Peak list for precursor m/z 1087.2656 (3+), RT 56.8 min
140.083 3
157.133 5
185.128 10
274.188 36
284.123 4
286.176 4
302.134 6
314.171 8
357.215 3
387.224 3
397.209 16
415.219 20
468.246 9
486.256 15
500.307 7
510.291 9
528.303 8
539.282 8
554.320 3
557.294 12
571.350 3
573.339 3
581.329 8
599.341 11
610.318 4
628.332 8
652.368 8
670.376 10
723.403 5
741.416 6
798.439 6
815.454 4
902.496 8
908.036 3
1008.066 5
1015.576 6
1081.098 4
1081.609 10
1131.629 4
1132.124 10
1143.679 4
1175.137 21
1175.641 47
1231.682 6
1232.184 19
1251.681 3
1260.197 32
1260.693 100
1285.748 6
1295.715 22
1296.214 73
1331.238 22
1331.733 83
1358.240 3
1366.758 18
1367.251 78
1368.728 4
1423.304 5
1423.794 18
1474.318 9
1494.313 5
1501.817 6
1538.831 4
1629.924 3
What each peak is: {"y2": 274.188, "y5": 573.339, "y7": 815.454, "y8": 902.496, "y9": 1015.576, "y10": 1143.679, "y12": 1285.748, "y14": 1501.817, "y15": 1629.924, "y20^2": 1081.098, "y21^2": 1131.629, "y22^2": 1175.137, "y23^2": 1231.682, "y24^2": 1260.197, "y25^2": 1295.715, "y26^2": 1331.238, "y27^2": 1366.758, "y28^2": 1423.304, "b2": 185.128, "b3": 314.171, "b4": 415.219, "b5": 528.303, "b6": 599.341, "b7": 670.376, "b8": 741.416, "b9": 798.439, "y24-17^2": 1251.681, "y27-17^2": 1358.240, "b4-18": 397.209, "b5-18": 510.291, "b6-18": 581.329, "b7-18": 652.368, "b8-18": 723.403, "a2": 157.133, "a3": 286.176, "a4": 387.224, "a5": 500.307, "a6": 571.350, "prec-17^3": 1081.609, "internal-AET-18": 284.123, "internal-AET": 302.134, "internal-TLAA": 357.215, "y21^2 iso1": 1132.124, "y22^2 iso1": 1175.641}
Leading candidate: IAETLAAAGISTFAELAKTDAAKISEIIADVR [0.99]
Calculated monoisotopic mass: 3258.7711 Da
Error: +1.2 ppm
Intensity explained: 49%
Source protein: Large ribosomal subunit protein bL21 (rplU, F0RE87)
Residues: 146-177

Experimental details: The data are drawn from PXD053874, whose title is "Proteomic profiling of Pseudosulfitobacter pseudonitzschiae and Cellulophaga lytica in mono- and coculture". The study's record names Cellulophaga lytica and Pseudosulfitobacter pseudonitzschiae. Recorded for this sample: material: cells from agar colonies; medium: RMAR agar (1.2% agar). Digested with trypsin. The mass spectrometer used was Orbitrap Exploris 480, with HCD as the fragmentation method.